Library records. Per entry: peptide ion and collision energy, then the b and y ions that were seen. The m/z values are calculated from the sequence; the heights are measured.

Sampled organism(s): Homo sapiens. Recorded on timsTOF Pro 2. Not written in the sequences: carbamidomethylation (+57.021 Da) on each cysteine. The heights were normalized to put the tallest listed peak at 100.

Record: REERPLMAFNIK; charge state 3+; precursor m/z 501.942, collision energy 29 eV
391.219 18 b6²⁺
415.194 17 b3
456.740 17 b7²⁺
492.258 96 b8²⁺
565.792 98 b9²⁺
571.295 6 b4
592.345 39 y5
609.837 20 y10²⁺
622.814 100 b10²⁺
679.356 41 b11²⁺
723.386 15 y6
836.470 13 y7
912.472 25 b7
933.523 21 y8
1244.620 8 b10

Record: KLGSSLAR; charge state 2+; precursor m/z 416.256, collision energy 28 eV
299.208 82 b3
386.240 34 b4
533.304 59 y5
590.326 32 y6
703.410 100 y7

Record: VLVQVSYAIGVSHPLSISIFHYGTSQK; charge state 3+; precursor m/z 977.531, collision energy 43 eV
213.160 100 b2
312.228 44 b3
362.203 47 y3
410.701 12 y7²⁺
440.287 90 b4
520.273 49 y5
539.355 95 b5
584.293 40 y10²⁺
626.387 41 b6
683.336 27 y6
684.351 11 y12²⁺
789.420 63 y14²⁺
789.451 26 b7
820.395 13 y7
825.964 26 b16²⁺
857.949 72 y15²⁺
860.488 22 b8
901.465 11 y16²⁺
979.510 54 y18²⁺
1036.052 89 y19²⁺
1071.571 23 y20²⁺
1153.102 11 y21²⁺
1167.579 10 y10
1196.618 50 y22²⁺
1206.160 47 b22²⁺
1216.694 65 b12
1246.153 34 y23²⁺
1310.182 62 y24²⁺
1359.716 47 y25²⁺
1367.695 28 y12
1416.258 10 y26²⁺
1577.832 22 y14

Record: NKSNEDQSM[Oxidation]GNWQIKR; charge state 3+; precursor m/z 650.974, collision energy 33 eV
303.214 55 y2
330.177 26 b3
344.648 24 b6²⁺
408.678 32 b7²⁺
416.298 82 y3
422.743 88 y6²⁺
444.220 78 b4
451.254 84 y7²⁺
452.194 56 b8²⁺
524.771 29 y8²⁺
525.711 58 b9²⁺
544.357 61 y4
568.287 34 y9²⁺
573.263 11 b5
611.244 28 b11²⁺
632.317 55 y10²⁺
688.290 46 b6
689.830 37 y11²⁺
730.436 28 y5
811.373 46 y13²⁺
844.479 32 y6
854.889 100 y14²⁺
901.500 45 y7
918.937 37 y15²⁺
1048.536 11 y8
1107.437 30 b10
1135.568 28 y9
1221.480 28 b11

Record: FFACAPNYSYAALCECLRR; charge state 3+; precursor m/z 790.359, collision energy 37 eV
295.144 21 b2
366.181 52 b3
367.192 69 y5²⁺
526.212 33 b4
574.787 63 y9²⁺
597.249 15 b5
781.366 31 y12²⁺
886.914 85 y14²⁺
922.433 17 y15²⁺
1002.448 32 y16²⁺
1037.966 84 y17²⁺
1097.979 100 b18²⁺
1111.501 77 y18²⁺
1363.578 60 b12

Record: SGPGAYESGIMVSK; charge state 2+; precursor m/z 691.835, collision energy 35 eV
299.135 53 b4
333.213 47 y3
464.254 96 y4
634.359 42 y6
721.391 83 y7
850.434 42 y8
919.416 100 b10
1013.497 92 y9
1050.456 77 b11
1084.534 40 y10
1141.556 64 y11

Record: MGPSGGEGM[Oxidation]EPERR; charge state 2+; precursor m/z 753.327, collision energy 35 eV
331.220 51 y2
557.315 92 y4
616.240 81 b7
686.358 38 y5
949.339 100 b10
1331.536 25 b13

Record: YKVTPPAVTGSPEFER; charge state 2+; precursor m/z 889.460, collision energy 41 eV
292.166 34 b2
304.162 79 y2
391.234 69 b3
492.282 62 b4
580.273 81 y4
677.325 14 y5
757.424 40 b7
764.357 11 y6
821.379 11 y7
856.493 100 b8
922.427 14 y8
957.540 45 b9
1021.495 28 y9
1092.532 44 y10
1189.585 28 y11
1286.638 57 y12
1387.685 46 y13
1486.754 22 y14

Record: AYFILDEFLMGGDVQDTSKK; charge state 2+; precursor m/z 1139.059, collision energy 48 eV
382.176 53 b3
463.287 72 y4
495.260 63 b4
608.344 71 b5
706.373 37 y6
805.441 100 y7
852.414 90 b7
920.468 16 y8
1034.511 19 y10
1112.566 32 b9
1165.552 35 y11
1278.636 88 y12
1357.650 74 b12
1554.747 63 y14